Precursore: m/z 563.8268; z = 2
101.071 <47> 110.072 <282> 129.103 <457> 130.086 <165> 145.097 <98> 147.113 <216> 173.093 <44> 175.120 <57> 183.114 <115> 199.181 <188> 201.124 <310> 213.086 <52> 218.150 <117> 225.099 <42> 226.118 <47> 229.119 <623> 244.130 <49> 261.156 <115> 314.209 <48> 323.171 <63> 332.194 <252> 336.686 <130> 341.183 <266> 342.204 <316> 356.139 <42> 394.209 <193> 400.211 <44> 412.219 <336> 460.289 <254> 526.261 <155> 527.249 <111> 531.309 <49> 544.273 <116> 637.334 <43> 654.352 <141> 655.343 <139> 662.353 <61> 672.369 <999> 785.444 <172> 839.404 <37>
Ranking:
* IDIIPDKANK - 0.99
Monoisotopic mass: 1125.6394 Da
Mass error: -0.3 ppm
Explained intensity: 72%
Bonds covered: 7 of 9
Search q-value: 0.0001
From protein: Heat shock protein 80 (hsp80, Q1K7L5)
Protein positions: 65-74
Organism: Neurospora crassa
Residues the ladder does not order: I1-D2, P5-D6
Fragment ions:
101.071 <47> [none] 110.072 <282> [none] 129.103 <457> [y_1-H2O] 130.086 <165> [y_1-NH3] 145.097 <98> [none] 147.113 <216> [y_1] 173.093 <44> [none] 175.120 <57> [none] 183.114 <115> [none] 199.181 <188> [none] 201.124 <310> [a_2] 213.086 <52> [int PD] 218.150 <117> [none] 225.099 <42> [none] 226.118 <47> [none] 229.119 <623> [b_2] 244.130 <49> [y_2-NH3] 261.156 <115> [y_2] 314.209 <48> [a_3] 323.171 <63> [none] 332.194 <252> [y_3] 336.686 <130> [y_6²⁺] 341.183 <266> [int PDK] 342.204 <316> [b_3] 356.139 <42> [none] 394.209 <193> [none] 400.211 <44> [none] 412.219 <336> [int PDKA] 460.289 <254> [y_4] 526.261 <155> [int PDKAN] 527.249 <111> [none] 531.309 <49> [none] 544.273 <116> [none] 637.334 <43> [none] 654.352 <141> [y_6-H2O] 655.343 <139> [y_6-NH3] 662.353 <61> [none] 672.369 <999> [y_6] 785.444 <172> [none] 839.404 <37> [none]

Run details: Derived from Neurospora crassa. Sample conditions: strain: FGSC 2489; genotype: wild type; medium: Vogel's salts, pre-grown on 2% sucrose; treatment: cellobiose; dose: 0.5%; time: 2 minute. Digestion enzyme: trypsin. Mass spectrometer: Q Exactive.